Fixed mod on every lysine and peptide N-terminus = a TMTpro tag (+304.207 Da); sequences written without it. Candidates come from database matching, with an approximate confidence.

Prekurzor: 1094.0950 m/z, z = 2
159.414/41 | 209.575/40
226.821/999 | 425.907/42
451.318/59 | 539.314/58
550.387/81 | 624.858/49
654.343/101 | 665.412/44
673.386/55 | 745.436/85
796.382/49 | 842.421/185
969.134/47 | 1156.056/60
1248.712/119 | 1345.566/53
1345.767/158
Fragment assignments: y1 (451.318); b2 (539.314); y2 (550.387); y8++ (624.858); b3 (654.343); y3 (665.412); y9++ (673.386); b5 (842.421); y8 (1248.712); y9 (1345.767)
Suggested sequence: YADTSPPPEIFDVK
Confidence: 99%
PTMs: only the fixed ones
Elemental formula: C89[13C]14H157N17[15N]4O30
Mass error: -0.1 ppm
Bonds covered: 7 of 13
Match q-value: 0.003
Protein match: site-specific DNA-methyltransferase (adenine-specific) (hsdM, Q6MH61)
Protein's organism: Bdellovibrio bacteriovorus
Precursor neutral mass: 2186.175 Da
Stretches of unproven order: Y1-A2, T4-S5, P7-F11

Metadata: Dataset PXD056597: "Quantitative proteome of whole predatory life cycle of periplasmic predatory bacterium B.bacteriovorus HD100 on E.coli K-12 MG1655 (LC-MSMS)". The sample analysed here came from Bdellovibrio bacteriovorus HD100. Experimental condition: strain: HD100 and K-12 MG1655; material: cell pellet; genotype: wild type; medium: Ca/HEPES buffer. The enzyme used for digestion was trypsin. The data come from Orbitrap Fusion Lumos.